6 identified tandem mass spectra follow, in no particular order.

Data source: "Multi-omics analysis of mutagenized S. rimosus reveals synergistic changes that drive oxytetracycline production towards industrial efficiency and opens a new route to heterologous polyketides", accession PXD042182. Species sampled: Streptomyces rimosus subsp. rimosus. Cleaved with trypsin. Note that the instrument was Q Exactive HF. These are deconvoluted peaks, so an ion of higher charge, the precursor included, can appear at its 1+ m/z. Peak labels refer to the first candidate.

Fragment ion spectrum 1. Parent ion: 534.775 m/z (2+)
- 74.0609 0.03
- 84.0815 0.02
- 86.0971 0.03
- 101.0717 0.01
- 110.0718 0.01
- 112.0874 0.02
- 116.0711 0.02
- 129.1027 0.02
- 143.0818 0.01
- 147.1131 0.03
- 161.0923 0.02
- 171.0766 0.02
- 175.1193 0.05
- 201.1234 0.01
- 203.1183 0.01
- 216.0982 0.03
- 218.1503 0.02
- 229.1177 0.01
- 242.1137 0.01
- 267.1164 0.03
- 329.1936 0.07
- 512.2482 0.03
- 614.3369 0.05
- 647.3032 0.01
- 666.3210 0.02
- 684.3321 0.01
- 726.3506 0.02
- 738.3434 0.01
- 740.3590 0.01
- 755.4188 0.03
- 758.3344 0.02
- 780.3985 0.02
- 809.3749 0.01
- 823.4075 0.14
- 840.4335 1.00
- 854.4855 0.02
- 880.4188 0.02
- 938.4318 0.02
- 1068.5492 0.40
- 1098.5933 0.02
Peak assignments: 175.1193 y1 +R; 329.1936 y3 +PG; 614.3369 y5 +RE; 840.4335 y7 +PE; 229.1177 b2 +LD; 740.3590 b6; 726.3506 y6-17; 823.4075 y7-17; 938.4318 y8-17; 201.1234 a2; 1068.5492 p; 512.2482 int(PERE); 666.3210 int(PEREPG); 86.0971 immonium L/I; 112.0874 immonium R-17
Hits:
- LDPEREPGR 99%

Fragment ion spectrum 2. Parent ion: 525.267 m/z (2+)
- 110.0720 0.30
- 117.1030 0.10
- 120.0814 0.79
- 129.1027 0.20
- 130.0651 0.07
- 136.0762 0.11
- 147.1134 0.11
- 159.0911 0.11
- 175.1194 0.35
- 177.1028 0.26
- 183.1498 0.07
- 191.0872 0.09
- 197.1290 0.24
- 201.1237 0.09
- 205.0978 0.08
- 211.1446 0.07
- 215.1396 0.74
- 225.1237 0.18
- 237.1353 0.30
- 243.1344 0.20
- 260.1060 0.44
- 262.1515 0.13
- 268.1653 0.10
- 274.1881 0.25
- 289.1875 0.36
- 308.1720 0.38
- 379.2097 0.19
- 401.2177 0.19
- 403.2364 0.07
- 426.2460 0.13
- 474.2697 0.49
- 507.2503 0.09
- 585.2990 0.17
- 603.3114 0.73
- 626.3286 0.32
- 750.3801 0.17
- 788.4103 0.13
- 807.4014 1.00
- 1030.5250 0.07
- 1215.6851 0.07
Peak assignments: 175.1194 y1 +R; 274.1881 y2 +V; 474.2697 y4 +AE; 603.3114 y5 +E; 750.3801 y6 +F; 807.4014 y7 +G; 243.1344 b2 +EL; 585.2990 y5-18; 225.1237 b2-18; 215.1396 a2; 177.1028 int(GF-28); 205.0978 int(GF); 120.0814 immonium F
Hits:
- ELGFEAEVR 99%

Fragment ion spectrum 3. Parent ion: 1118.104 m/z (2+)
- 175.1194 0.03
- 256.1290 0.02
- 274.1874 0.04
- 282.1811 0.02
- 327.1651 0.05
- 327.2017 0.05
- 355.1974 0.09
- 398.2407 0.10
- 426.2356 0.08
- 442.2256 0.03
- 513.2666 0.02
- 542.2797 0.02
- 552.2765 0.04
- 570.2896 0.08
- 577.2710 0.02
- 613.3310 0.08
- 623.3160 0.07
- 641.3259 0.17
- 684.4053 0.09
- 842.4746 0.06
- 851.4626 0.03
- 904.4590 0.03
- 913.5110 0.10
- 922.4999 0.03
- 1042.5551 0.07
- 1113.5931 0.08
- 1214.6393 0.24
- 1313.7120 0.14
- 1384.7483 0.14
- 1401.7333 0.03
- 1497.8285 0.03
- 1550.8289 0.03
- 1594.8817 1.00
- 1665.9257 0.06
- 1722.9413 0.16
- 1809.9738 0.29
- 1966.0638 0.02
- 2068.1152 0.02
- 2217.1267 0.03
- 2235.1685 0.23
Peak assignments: 175.1194 y1 +R; 274.1874 y2 +V; 684.4053 y6; 842.4746 y8 +GT; 913.5110 y9 +A; 1042.5551 y10 +E; 1113.5931 y11 +A; 1214.6393 y12 +T; 1313.7120 y13 +V; 1384.7483 y14 +A; 1497.8285 y15 +L; 1594.8817 y16 +P; 1665.9257 y17 +A; 1722.9413 y18 +G; 1809.9738 y19 +S; 1966.0638 y21 +GV; 327.1651 b4; 426.2356 b5 +V; 513.2666 b6 +S; 570.2896 b7 +G; 641.3259 b8 +A; 851.4626 b10 +PL; 922.4999 b11 +A; 552.2765 b7-18; 623.3160 b8-18; 398.2407 a5; 613.3310 a8; 256.1290 int(PTG); 282.1811 int(APL); 355.1974 int(PTGV)
Hits:
- APTGVSGAPLAVTAEAGTPLAEVR 99%

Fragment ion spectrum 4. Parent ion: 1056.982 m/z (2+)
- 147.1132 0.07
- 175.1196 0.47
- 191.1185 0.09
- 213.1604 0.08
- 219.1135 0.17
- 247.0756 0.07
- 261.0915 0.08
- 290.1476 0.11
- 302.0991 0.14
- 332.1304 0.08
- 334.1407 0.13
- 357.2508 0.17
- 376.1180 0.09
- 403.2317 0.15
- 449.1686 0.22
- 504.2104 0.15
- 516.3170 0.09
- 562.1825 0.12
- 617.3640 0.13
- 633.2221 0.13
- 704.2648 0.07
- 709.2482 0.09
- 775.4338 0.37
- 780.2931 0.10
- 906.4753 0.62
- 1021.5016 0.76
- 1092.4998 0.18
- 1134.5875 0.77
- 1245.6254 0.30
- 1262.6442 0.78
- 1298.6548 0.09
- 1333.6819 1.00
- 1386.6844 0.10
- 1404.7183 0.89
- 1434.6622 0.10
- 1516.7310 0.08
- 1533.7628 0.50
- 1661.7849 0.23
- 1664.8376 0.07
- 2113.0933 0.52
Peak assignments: 175.1196 y1 +R; 290.1476 y2 +D; 403.2317 y3 +L; 516.3170 y4 +L; 617.3640 y5 +T; 775.4338 y7 +GT; 906.4753 y8 +M; 1021.5016 y9 +D; 1134.5875 y10 +L; 1262.6442 y11 +Q; 1333.6819 y12 +A; 1404.7183 y13 +A; 1533.7628 y14 +E; 219.1135 b2 +FA; 334.1407 b3 +D; 449.1686 b4 +D; 709.2482 b6 +ME; 780.2931 b7 +A; 1245.6254 y11-17; 1516.7310 y14-17; 191.1185 a2; 247.0756 int(DM); 261.0915 int(ME); 302.0991 int(ADD); 332.1304 int(MEA); 376.1180 int(DME)
Hits:
- FADDMEAAQLDMGTTLLDR 99%

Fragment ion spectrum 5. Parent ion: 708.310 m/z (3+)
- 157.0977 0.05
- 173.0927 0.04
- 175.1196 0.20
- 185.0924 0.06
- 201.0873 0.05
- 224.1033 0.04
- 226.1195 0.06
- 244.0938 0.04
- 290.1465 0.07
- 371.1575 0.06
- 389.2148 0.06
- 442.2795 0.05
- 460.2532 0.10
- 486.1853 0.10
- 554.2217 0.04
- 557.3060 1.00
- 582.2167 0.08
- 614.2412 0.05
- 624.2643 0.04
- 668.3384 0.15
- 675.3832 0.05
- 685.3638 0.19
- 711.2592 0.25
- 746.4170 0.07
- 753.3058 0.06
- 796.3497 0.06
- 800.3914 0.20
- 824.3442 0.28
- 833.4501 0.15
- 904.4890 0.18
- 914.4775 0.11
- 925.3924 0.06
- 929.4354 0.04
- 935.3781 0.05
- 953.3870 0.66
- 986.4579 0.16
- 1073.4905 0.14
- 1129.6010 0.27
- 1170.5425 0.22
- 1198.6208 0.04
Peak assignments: 175.1196 y1 +R; 290.1465 y2 +D; 389.2148 y3 +V; 460.2532 y4 +A; 557.3060 y5 +P; 685.3638 y6 +Q; 800.3914 y7 +D; 929.4354 y8 +E; 986.4579 y9 +G; 1073.4905 y10 +S; 1170.5425 y11 +P; 201.0873 b2 +AE; 582.2167 b5 +EDH; 711.2592 b6 +E; 824.3442 b7 +L; 953.3870 b8 +E; 668.3384 y6-17; 935.3781 b8-18; 173.0927 a2; 554.2217 a5; 796.3497 a7; 925.3924 a8; 157.0977 int(PS-28); 185.0924 int(PS); 226.1195 int(QP); 244.0938 int(DQ); 371.1575 int(EPSG); 486.1853 int(PSGED); 614.2412 int(PSGEDQ)
Hits:
- AEEDHELEPSGEDQPAVDR 99%

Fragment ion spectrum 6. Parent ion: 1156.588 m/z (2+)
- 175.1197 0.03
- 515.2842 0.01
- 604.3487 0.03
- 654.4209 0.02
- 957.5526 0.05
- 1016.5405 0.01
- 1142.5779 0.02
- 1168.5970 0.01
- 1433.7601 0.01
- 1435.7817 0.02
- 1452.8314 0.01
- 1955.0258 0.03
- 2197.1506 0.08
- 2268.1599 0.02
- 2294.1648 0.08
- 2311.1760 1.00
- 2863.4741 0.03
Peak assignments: 175.1197 y1 +R; 957.5526 y8; 1452.8314 y13; 1955.0258 y18; 2197.1506 y20 +LE
Hits:
- DLESGEQTPVALDAVVEEVRR 90%